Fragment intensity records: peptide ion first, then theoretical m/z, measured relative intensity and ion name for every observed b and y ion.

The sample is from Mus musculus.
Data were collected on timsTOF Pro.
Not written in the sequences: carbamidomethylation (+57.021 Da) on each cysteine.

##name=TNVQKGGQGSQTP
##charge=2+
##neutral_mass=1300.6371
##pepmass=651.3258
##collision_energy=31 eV
315.166 67 (b3)
443.225 49 (b4)
489.230 28 (y5)
571.320 33 (b5)
628.341 42 (b6)
674.310 39 (y7)
731.332 100 (y8)
813.421 32 (b8)
859.427 85 (y9)
870.443 14 (b9)
957.475 14 (b10)
987.485 33 (y10)
1085.533 44 (b11)
1086.554 43 (y11)
//

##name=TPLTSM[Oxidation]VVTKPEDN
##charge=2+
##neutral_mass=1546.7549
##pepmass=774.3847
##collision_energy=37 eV
312.192 49 (b3)
377.130 13 (y3)
413.239 28 (b4)
474.183 100 (y4)
500.271 16 (b5)
602.278 40 (y5)
647.307 29 (b6)
703.326 61 (y6)
746.375 39 (b7)
802.394 37 (y7)
845.444 29 (b8)
901.463 32 (y8)
946.491 17 (b9)
1048.498 10 (y9)
1074.586 33 (b10)
//

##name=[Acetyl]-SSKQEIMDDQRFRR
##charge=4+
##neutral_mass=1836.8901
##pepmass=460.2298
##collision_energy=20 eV
381.728 93 (y5^2)
473.235 9 (b4)
496.755 100 (y7^2)
562.275 79 (y8^2)
602.278 83 (b5)
683.338 82 (y10^2)
715.362 36 (b6)
//

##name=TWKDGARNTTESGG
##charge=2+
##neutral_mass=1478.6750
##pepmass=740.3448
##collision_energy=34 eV
349.135 30 (y4)
416.229 24 (b3)
531.256 100 (b4)
551.231 28 (y6)
588.278 56 (b5)
659.315 28 (b6)
665.274 44 (y7)
815.416 25 (b7)
821.375 44 (y8)
892.412 35 (y9)
929.459 32 (b8)
949.433 77 (y10)
1030.506 45 (b9)
1064.460 39 (y11)
//

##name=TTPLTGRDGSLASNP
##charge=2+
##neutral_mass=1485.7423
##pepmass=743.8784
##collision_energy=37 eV
300.155 77 (b3)
388.183 78 (y4)
413.239 100 (b4)
514.287 83 (b5)
571.309 72 (b6)
727.410 45 (b7)
842.437 80 (b8)
973.470 68 (y10)
986.490 98 (b10)
1074.517 97 (y11)
1099.574 68 (b11)
//

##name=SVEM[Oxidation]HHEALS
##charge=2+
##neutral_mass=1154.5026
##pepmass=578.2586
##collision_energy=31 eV
556.273 44 (y5)
600.245 100 (b5)
693.331 70 (y6)
737.304 24 (b6)
840.367 26 (y7)
866.346 40 (b7)
937.383 49 (b8)
969.409 68 (y8)
//

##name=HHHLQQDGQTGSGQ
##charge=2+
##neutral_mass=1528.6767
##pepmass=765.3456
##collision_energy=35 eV
348.151 74 (y4)
449.199 64 (y5)
525.268 95 (b4)
634.279 83 (y7)
781.385 77 (b6)
896.412 100 (b7)
953.434 39 (b8)
1081.492 59 (b9)
//

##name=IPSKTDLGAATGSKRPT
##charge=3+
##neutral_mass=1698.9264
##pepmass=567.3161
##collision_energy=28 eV
409.230 79 (y8^2)
426.271 49 (b4)
473.259 11 (y10^2)
529.801 75 (y11^2)
637.839 55 (y13^2)
645.368 10 (y6)
701.886 58 (y14^2)
742.415 89 (b15^2)
745.402 85 (y15^2)
746.416 100 (y7)
793.928 88 (y16^2)
812.451 56 (b8)
817.453 23 (y8)
945.511 49 (y10)
954.525 54 (b10)
//

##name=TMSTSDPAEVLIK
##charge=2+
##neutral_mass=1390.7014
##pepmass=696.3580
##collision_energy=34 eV
320.127 49 (b3)
373.281 26 (y3)
472.349 28 (y4)
623.234 13 (b6)
672.429 25 (y6)
769.482 100 (y7)
884.509 22 (y8)
971.541 21 (y9)
1019.435 21 (b10)
1072.589 23 (y10)
//

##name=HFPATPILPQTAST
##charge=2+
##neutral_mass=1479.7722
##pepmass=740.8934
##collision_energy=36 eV
379.182 52 (y4)
554.272 60 (b5)
604.294 100 (y6)
717.378 35 (y7)
764.409 46 (b7)
877.493 42 (b8)
927.515 30 (y9)
1028.562 8 (y10)
1102.604 8 (b10)
//